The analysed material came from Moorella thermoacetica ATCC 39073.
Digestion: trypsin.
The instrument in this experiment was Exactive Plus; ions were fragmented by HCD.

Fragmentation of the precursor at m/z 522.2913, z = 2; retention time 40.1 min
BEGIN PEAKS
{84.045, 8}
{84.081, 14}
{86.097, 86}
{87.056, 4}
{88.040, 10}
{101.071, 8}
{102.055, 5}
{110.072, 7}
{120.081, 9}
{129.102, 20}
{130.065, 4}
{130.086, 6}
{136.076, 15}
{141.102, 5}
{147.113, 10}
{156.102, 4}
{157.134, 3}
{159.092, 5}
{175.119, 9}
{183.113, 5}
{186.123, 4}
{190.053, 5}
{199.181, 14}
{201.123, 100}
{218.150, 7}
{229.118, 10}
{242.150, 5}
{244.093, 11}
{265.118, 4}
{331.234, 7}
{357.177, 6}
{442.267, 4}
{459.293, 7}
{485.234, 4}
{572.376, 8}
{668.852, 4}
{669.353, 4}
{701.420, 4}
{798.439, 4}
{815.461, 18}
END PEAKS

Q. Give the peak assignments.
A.
84.045 → immonium E-H2O
84.081 → immonium K-NH3
86.097 → immonium L/I
87.056 → immonium N
88.040 → a1
101.071 → immonium Q
102.055 → immonium E
129.102 → y1-H2O
130.086 → y1-NH3
147.113 → y1
201.123 → a2
218.150 → y2
229.118 → b2
242.150 → IQ internal
244.093 → NE internal
331.234 → y3
357.177 → INE internal
442.267 → y4-NH3
459.293 → y4
485.234 → NEIQ internal
572.376 → y5
701.420 → y6
798.439 → y7-NH3
815.461 → y7

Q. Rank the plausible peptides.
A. DINEIQLAK
Est. probability: 0.99

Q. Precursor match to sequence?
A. The m/z calculates to 522.2902, so the error is +2.1 ppm.

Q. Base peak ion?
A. That's a2 at m/z 201.123, in other words the first 2 residues (DI), charge 1+, minus CO.

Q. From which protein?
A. Ferredoxin (Moth_2112, Q2RGN5), residues 498 to 506 (other genes whose proteins hold it: 2).

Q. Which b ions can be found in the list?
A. b2.